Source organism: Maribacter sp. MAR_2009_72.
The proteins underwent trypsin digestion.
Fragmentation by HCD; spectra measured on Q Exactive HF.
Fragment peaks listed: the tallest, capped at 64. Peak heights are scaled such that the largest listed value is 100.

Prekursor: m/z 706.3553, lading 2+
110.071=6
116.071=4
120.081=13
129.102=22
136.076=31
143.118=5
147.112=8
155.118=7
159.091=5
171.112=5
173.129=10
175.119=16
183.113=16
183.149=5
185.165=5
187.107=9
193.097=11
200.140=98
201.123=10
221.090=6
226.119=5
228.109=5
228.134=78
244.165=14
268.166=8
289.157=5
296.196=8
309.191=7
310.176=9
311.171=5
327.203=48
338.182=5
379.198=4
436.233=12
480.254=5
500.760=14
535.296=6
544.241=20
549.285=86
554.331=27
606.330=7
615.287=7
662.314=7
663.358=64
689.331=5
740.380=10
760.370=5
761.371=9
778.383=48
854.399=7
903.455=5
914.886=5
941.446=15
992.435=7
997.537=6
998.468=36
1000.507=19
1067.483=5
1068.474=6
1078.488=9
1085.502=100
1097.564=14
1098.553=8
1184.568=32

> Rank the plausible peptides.
NLVSGYN(deam)GAVFNR, probability 0.99

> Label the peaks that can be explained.
  175.12 y1+
  289.16 y2+
  436.23 y3+
  535.30 y4+
  606.33 y5+
  663.36 y6+
  778.38 y7+
  941.45 y8+
  998.47 y9+
  1085.50 y10+
  1184.57 y11+
  228.13 b2+
  327.20 b3+
  1067.48 y10-H2O+
  1068.47 y10-NH3+
  309.19 b3-H2O+
  310.18 b3-NH3+
  200.14 a2+
  143.12 int AV-CO
  171.11 int AV
  187.11 int VS
  193.10 int GY-CO
  221.09 int GY
  120.08 immonium F
  136.08 immonium Y

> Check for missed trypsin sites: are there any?
No missed sites.

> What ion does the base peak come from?
It is y10+ at m/z 1085.502: the last 10 residues (SGYNGAVFNR), charge 1+.

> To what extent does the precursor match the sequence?
The theoretical value, m/z 706.3519, yields a relative error of +4.9 ppm.